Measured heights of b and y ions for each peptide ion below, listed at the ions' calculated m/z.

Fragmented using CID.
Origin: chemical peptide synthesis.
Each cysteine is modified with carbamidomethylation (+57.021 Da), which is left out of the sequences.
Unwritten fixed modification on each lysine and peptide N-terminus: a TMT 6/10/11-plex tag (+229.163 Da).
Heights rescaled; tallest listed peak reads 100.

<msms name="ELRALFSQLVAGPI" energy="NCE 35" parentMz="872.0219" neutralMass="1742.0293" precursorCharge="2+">
<mass>286.1761 357.2133 359.2128 456.2816 472.2969 569.3657 587.8427 628.3979 636.3771 644.3848 692.9192 693.9189 697.4243 699.4351 729.4375 757.9482 784.4564 806.4746 812.5192 931.5247 959.5876 1044.6088 1046.6196 1115.6459 1174.6782 1271.7471 1287.7622 1384.8311 1386.8307 1457.8678 1514.8893</mass>
<I>3 3 1 8 2 2 23 36 6 56 3 77 5 6 100 84 11 61 14 1 8 2 4 1 6 2 10 3 15 9 13</I>
<ion>"y3" "y4" "b1" "y5" "b2" "y6" "b8 2+" "b3" "y12 2+" "b9 2+" "y13 2+" "b10 2+" "y7" "b4" "b11 2+" "b12 2+" "y8" "b13 2+" "b5" "y9" "b6" "y10" "b7" "y11" "b8" "y12" "b9" "y13" "b10" "b11" "b12"</ion>
</msms>

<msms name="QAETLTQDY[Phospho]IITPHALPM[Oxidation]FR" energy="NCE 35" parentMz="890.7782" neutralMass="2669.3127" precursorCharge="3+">
<mass>322.1874 358.2288 375.7020 429.2659 444.2314 469.2228 492.7578 543.2817 558.3085 566.2755 599.8237 656.3657 659.3562 679.3596 750.3967 772.4402 777.8806 835.3940 873.4879 899.4233 949.9471 960.9689 984.5084 996.4875 1001.5465 1006.4892 1053.0295 1057.0131 1085.5560 1101.5559 1116.5735 1121.5343 1157.0529 1175.0736 1198.6401 1248.6078 1311.7242 1359.6031 1472.6871 1554.7539 1585.7712 1669.7808 1686.8188</mass>
<I>3 7 1 5 25 2 30 12 21 43 5 7 12 28 29 41 13 17 42 4 7 26 100 37 24 6 74 4 43 3 25 2 8 4 18 14 5 14 18 1 16 12 9</I>
<ion>"y2" "b1" "y6 2+" "b2" "y7 2+" "y3" "y8 2+" "y9 2+" "b3" "y4" "y10 2+" "y11 2+" "b4" "y5" "y6" "b5" "y12 2+" "y13 2+" "b6" "y14 2+" "y15 2+" "b14 2+" "y8" "b15 2+" "b7" "y16 2+" "b16 2+" "y17 2+" "y9" "b17 2+" "b8" "y18 2+" "y19 2+" "b18 2+" "y10" "b19 2+" "y11" "b9" "b10" "y12" "b11" "y13" "b12"</ion>
</msms>

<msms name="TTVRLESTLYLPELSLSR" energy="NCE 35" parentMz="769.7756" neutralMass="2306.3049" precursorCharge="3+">
<mass>331.2179 344.2212 375.2350 400.7632 401.2269 432.2656 457.7689 462.2671 465.2845 508.8005 531.3340 559.3243 575.3511 615.8664 646.3665 687.4351 689.8824 697.3981 704.3937 753.9401 800.5192 801.4465 802.4665 810.9458 866.9878 888.9963 914.5306 923.5298 929.5618 938.5306 967.0458 989.0544 1016.5938 1023.5878 1067.1039 1077.5939 1117.6415 1190.6780 1230.7255 1291.7256 1378.7577 1393.7888 1506.8729 1507.8003 1620.8843</mass>
<I>2 7 2 1 14 8 4 4 21 4 4 13 41 34 2 4 39 62 11 85 2 100 86 1 22 2 23 11 4 3 12 8 2 2 11 62 2 4 7 3 8 9 13 8 2</I>
<ion>"b1" "b4 2+" "y3" "b5 2+" "y7 2+" "b2" "y8 2+" "y4" "b6 2+" "b7 2+" "b3" "b8 2+" "y5" "b9 2+" "y11 2+" "b4" "y12 2+" "b10 2+" "y6" "b11 2+" "b5" "y7" "b12 2+" "y14 2+" "b13 2+" "y15 2+" "y8" "b14 2+" "b6" "y16 2+" "b15 2+" "y17 2+" "b7" "b16 2+" "b17 2+" "y9" "b8" "y10" "b9" "y11" "y12" "b10" "b11" "y13" "y14"</ion>
</msms>

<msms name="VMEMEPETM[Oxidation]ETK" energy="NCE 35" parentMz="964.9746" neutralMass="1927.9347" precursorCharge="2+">
<mass>329.2386 376.2757 460.2791 477.3234 540.7759 589.3217 606.3660 720.3622 753.4014 849.4048 854.4491 946.4575 983.4917 1075.5001 1080.5444 1176.5479 1209.5870 1323.5833 1340.6276 1452.6259 1469.6702 1553.6735 1600.7106</mass>
<I>13 9 13 17 1 37 6 26 3 100 13 6 1 14 47 6 9 2 11 6 4 3 9</I>
<ion>"b1" "y1" "b2" "y2" "y7 2+" "b3" "y3" "b4" "y4" "b5" "y5" "b6" "y6" "b7" "y7" "b8" "y8" "b9" "y9" "b10" "y10" "b11" "y11"</ion>
</msms>

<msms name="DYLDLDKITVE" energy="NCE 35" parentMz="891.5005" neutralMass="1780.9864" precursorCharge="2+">
<mass>345.1971 508.2605 621.3445 637.8739 661.3738 717.9159 719.4056 736.3715 768.4397 817.9739 818.5185 849.4556 933.5454 964.4825 1046.6295 1161.6565 1274.7405 1321.7404 1434.8245 1437.8038</mass>
<I>16 15 14 3 49 71 2 89 67 78 90 9 11 100 56 17 9 2 3 16</I>
<ion>"b1" "b2" "b3" "y9 2+" "b7 2+" "b8 2+" "y10 2+" "b4" "b9 2+" "b10 2+" "y5" "b5" "y6" "b6" "y7" "y8" "y9" "b7" "b8" "y10"</ion>
</msms>

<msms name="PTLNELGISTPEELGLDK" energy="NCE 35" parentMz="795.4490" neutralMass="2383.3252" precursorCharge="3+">
<mass>331.2077 376.2757 387.7498 428.2707 452.2711 491.3027 516.7924 541.3547 565.3187 604.3867 615.8426 655.3976 659.3586 661.4082 715.9006 744.4114 774.4922 784.4402 865.4747 897.5243 903.5349 954.5458 979.0382 1029.5620 1032.5775 1067.6299 1129.6302 1154.6619 1230.6779 1255.7096 1317.7100 1610.8475</mass>
<I>1 67 7 3 3 92 1 4 56 48 18 8 15 100 21 12 48 14 1 26 7 38 1 3 7 79 59 19 3 51 7 1</I>
<ion>"y4 2+" "y1" "y5 2+" "b2" "y6 2+" "y2" "y7 2+" "b3" "y8 2+" "y3" "y9 2+" "b4" "y10 2+" "y4" "y11 2+" "y12 2+" "y5" "b5" "y14 2+" "b6" "y6" "b7" "y16 2+" "y17 2+" "y7" "b8" "y8" "b9" "y9" "b10" "y10" "b13"</ion>
</msms>

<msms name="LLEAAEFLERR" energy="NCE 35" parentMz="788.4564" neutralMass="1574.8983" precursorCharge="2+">
<mass>331.2201 343.2543 360.7112 425.2325 456.3383 460.2627 460.7511 496.2696 560.7909 573.3467 585.3809 617.3329 656.4180 701.4006 720.4152 727.4551 849.4577 856.4977 920.4948 991.5320 1003.5662 1116.6503 1120.5746 1233.6586 1245.6929 1401.7939</mass>
<I>29 27 2 2 21 5 2 6 3 4 62 6 21 67 44 30 6 72 12 31 22 18 8 9 69 100</I>
<ion>"y2" "b1" "y5 2+" "y6 2+" "b2" "y3" "y7 2+" "y8 2+" "y9 2+" "y4" "b3" "y10 2+" "b4" "b10 2+" "y5" "b5" "y6" "b6" "y7" "y8" "b7" "b8" "y9" "y10" "b9" "b10"</ion>
</msms>